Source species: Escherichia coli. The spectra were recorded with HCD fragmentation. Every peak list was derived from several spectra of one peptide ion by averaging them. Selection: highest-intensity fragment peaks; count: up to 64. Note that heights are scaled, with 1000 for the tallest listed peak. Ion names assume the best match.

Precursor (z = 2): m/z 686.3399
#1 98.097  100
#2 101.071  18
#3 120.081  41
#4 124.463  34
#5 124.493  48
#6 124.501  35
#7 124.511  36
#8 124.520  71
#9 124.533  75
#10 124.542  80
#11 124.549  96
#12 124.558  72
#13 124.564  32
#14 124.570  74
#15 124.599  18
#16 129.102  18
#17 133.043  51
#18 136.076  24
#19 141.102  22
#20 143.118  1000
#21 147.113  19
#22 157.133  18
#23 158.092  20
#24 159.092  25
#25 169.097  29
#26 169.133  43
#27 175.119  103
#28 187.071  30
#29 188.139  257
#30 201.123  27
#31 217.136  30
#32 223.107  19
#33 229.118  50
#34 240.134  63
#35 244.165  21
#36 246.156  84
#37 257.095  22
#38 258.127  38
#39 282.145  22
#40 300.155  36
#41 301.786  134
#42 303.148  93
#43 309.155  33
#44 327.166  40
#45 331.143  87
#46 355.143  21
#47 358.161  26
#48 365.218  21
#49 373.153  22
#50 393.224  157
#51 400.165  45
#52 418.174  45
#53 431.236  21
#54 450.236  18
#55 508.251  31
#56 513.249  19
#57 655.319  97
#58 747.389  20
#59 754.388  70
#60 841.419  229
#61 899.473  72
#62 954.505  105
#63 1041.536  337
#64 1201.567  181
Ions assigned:
175.12 y(1)
393.22 y(3)
508.25 y(4)
655.32 y(5)
754.39 y(6)
841.42 y(7)
954.51 y(8)
1041.54 y(9)
1201.57 y(10)
331.14 b(2)
418.17 b(3)
158.09 y(1)-NH3
400.17 b(3)-H2O
513.25 b(4)-H2O
143.12 a(1)
303.15 a(2)
187.07 int DA
201.12 int SL
120.08 F immonium
133.04 C(cam) immonium
Putative peptide: (+57.02)-LC(+57.02)SLSVFDAFR
ID confidence: confident, 99%
PTMs: carbamidomethylation on the N-terminus and carbamidomethylation on C2
Formula: C61H94N16O18S
Calculated mass: 1370.6653 Da
Share of listed intensity explained: 57%
Source protein: Anthranilate synthase component 1 (trpE, P00895)
Location: 118-128
Organism: Escherichia coli